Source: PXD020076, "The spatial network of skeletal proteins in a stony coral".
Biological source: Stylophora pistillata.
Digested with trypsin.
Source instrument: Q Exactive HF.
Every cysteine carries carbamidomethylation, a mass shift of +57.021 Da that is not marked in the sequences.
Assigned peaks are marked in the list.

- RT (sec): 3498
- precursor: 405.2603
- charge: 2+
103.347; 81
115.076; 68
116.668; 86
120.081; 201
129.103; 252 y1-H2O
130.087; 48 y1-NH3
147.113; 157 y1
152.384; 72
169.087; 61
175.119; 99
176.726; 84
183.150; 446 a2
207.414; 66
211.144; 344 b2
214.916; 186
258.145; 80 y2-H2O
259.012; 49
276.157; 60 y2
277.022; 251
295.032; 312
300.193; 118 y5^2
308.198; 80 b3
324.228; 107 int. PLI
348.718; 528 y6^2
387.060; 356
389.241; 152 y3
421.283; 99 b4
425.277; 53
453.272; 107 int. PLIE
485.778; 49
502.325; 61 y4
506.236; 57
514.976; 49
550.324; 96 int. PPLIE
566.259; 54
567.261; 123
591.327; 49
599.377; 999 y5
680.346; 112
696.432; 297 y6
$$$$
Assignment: LPPLIEK
Match probability: 0.99
PTMs: none; Mass error: +0.3 ppm; Cleavages seen: 6 of 6; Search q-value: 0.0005; Taxon: Stylophora pistillata; Neutral mass: 808.506 Da; Residues the ladder does not order: none